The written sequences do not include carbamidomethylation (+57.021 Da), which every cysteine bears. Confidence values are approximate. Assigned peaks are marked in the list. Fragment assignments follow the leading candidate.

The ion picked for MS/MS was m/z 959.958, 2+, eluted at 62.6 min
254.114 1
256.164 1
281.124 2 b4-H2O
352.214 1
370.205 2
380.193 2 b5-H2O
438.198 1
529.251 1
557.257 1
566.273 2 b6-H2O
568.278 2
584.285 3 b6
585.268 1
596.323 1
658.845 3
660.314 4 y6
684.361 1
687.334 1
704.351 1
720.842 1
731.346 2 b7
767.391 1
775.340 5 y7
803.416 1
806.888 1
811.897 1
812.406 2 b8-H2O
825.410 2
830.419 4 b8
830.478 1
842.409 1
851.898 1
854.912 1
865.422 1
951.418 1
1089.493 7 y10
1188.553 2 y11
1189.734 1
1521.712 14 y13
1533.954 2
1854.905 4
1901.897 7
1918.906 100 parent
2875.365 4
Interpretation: GGPSVWFVSNIDGTHM(+15.99)AK
ID confidence: 0.90
Modified residues: oxidation on M16
Monoisotopic mass: 1917.9043 Da
Intensity explained: 74%
Bond coverage: 6 of 17
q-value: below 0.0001
Precursor neutral mass: 1917.901 Da
Order not shown by the fragments: G1-V5, S9-I11, G13-K18

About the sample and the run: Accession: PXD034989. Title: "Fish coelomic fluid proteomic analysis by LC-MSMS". The study characterises the proteome of rainbow trout coelomic fluid and looks for proteins that explain why salmonid eggs stay viable after ovulation. Coelomic fluid from three salmonid species was compared with ovarian fluid from non-salmonid fishes. Rainbow trout coelomic fluid was also fractionated by gel filtration and anion exchange, and the fractions that preserved egg viability were analysed. Protein cleavage by trypsin. Measurements were performed with timsTOF Pro as the instrument.